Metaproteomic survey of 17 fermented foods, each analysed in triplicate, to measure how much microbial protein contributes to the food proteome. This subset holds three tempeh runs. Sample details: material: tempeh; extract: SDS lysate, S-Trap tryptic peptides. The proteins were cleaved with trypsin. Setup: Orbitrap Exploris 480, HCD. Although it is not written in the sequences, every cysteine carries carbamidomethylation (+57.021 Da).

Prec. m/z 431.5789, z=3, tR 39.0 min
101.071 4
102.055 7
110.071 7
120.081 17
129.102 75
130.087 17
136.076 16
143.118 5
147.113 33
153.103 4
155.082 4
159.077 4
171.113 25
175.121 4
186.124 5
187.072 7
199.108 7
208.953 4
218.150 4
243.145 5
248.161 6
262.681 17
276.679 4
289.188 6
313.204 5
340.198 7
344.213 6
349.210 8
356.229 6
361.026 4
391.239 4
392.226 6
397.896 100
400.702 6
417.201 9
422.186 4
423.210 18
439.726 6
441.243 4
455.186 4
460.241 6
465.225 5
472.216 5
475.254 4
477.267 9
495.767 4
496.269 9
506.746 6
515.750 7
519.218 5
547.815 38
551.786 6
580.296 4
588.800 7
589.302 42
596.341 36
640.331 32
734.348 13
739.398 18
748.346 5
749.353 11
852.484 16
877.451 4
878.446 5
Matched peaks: 147.113 [y1 +K]; 248.161 [y2 +T]; 349.210 [y3 +T]; 477.267 [y4 +Q]; 640.331 [y5 +Y]; 739.398 [y6 +V]; 852.484 [y7 +L]; 547.815 [y10^2+ +GGK]; 596.341 [y11^2+ +P]; 397.896 [y11^3+]; 199.108 [b2 +TP]; 441.243 [b5 +GGK]; 129.102 [y1-H2O]; 130.087 [y1-NH3]; 460.241 [y4-NH3]; 171.113 [a2]; 243.145 [int. GGK]; 340.198 [int. PGGK]; 356.229 [int. GGKL]; 101.071 [imm. Q]; 136.076 [imm. Y]
Proposed peptide: TPGGKLVYQTTK
Reliability: confident, 99%
Molecular formula: C58H97N15O18 | Monoisotopic mass: 1291.7136 Da | Explained intensity: 60% | Neutral mass: 1291.715 Da | Order not fixed by the main ion series: G3-K5